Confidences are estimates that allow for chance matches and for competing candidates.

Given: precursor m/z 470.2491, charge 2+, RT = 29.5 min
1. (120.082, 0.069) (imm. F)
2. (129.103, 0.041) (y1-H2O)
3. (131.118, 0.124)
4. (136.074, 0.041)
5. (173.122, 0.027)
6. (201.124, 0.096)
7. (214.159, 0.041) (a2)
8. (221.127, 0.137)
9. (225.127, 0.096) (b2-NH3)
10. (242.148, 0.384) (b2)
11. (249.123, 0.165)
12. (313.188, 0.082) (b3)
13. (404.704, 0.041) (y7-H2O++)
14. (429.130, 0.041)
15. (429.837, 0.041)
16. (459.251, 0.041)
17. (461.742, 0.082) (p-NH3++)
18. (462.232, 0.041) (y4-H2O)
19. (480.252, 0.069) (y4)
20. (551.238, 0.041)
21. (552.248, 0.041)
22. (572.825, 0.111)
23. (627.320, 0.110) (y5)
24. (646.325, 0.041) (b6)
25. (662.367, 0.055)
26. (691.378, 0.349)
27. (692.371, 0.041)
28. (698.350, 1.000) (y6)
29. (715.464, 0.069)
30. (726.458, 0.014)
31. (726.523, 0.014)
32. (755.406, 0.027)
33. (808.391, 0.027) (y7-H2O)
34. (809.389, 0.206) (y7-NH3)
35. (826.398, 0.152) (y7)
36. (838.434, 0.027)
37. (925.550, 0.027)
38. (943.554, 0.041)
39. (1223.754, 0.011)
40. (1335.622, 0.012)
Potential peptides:
1. LQAFGEFK (prob. 99%)
Molecular formula: C45H66N10O12
Calculated monoisotopic mass: 938.4862 Da
Precursor mass error: -2.7 ppm
Explained intensity: 61%

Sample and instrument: Organism(s): Actinidia chinensis. Experimental condition: material: extracellular vesicles from pollen; treatment: germinated pollen; medium: germination medium (10% sucrose, boric acid, calcium nitrate). Digest: trypsin. The spectra were recorded on TripleTOF 6600.